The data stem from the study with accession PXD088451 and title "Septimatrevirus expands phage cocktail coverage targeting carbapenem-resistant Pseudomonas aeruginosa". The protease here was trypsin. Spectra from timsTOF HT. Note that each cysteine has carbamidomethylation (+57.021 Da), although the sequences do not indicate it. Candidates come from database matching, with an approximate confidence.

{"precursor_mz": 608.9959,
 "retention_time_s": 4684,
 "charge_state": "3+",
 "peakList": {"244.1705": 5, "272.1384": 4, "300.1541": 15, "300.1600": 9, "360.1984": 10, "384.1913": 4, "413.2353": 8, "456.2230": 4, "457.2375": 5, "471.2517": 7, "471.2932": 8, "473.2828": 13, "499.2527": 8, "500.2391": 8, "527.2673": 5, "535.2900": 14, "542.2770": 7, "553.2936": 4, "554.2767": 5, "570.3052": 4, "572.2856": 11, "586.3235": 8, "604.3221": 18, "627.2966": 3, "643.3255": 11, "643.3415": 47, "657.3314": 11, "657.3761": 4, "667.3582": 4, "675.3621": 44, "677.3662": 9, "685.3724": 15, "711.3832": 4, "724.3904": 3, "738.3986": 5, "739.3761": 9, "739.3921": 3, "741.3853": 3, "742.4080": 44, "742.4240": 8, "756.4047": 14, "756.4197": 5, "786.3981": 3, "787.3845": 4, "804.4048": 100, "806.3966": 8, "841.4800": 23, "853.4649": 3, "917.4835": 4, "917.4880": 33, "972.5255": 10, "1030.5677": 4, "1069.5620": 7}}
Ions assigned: y4 471.2932 | y5 +D 586.3235 | y6 +G 643.3415 | y7 +V 742.4080 | y8 +V 841.4800 | y9 +M 972.5255 | y10 +P 1069.5620 | y10^2 535.2900 | b5 572.2856 | b6 +I 685.3724 | b7 +A 756.4047 | b8 +P 853.4649 | y7-H2O 724.3904 | b5-H2O 554.2767 | b6-H2O 667.3582 | b7-H2O 738.3986 | b7-NH3 739.3761 | a6 657.3761
Possible sequences:
1. WVNTAIAPMVVGDNLPK: firm, 99%
Elemental formula: C83H133N21O23S; Calculated mass: 1823.9604 Da; Precursor mass error: +3.0 ppm; Source protein: Uncharacterized protein (A0A6M4B9K2); Residues: 57-73; Measured neutral mass: 1823.966 Da; Stretches of unproven order: W1-A5, N14-K17
Apparently also in the isolation window: DALIEAMLANR/2 at m/z 608.82, with b3 300.1541 | y3 360.1984 | y4 473.2828 | y5 604.3221 | y6 675.3621 | y7 804.4048 | y8 917.4880 | y9 1030.5677